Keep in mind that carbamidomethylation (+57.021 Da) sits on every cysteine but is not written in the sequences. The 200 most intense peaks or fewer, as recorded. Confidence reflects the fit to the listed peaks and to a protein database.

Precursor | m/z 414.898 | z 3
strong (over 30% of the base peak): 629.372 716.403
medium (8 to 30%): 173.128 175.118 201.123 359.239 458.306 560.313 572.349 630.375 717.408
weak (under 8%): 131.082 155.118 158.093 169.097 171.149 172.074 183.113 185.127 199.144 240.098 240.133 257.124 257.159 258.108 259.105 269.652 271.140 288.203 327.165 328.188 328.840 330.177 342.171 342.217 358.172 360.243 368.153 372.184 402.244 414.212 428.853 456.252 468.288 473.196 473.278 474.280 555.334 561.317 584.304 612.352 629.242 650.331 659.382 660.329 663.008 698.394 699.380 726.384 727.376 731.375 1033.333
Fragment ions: y1-NH3 at 158.093, a2 at 171.149, y1 at 175.118, b2 at 199.144, y2-NH3 at 257.159, b3 at 328.188, y3 at 402.244, y4 at 473.278, y4 iso1 at 474.280, y5 at 560.313, y5 iso1 at 561.317, b5 at 584.304, y6 at 659.382
Ranking:
#1 VVEQQVSAQVR, 0.99
Formula: C52H91N17O18
Calculated monoisotopic mass: 1241.6728 Da
Explained intensity: 16%
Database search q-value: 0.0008
Organism: Cupriavidus metallidurans
Precursor neutral mass: 1241.672 Da
Probably co-isolated: LSGNVALR, charge 2, m/z 415.25; its peaks: b2 at 201.123, y2 at 288.203, y3 at 359.239, b4 at 372.184, y4 at 458.306, y5 at 572.349, y6 at 629.372, y7 at 716.403

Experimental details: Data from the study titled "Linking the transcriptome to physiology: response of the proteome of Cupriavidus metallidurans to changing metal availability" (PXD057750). The sample comes from Cupriavidus metallidurans CH34. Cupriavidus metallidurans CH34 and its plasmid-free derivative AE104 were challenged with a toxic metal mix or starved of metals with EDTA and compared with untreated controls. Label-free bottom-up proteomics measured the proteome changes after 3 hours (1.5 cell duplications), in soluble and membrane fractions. Sample conditions: medium: Tris-buffered mineral salt medium with sodium gluconate. Proteins were proteolysed with trypsin. Setup: Orbitrap Exploris 480, HCD.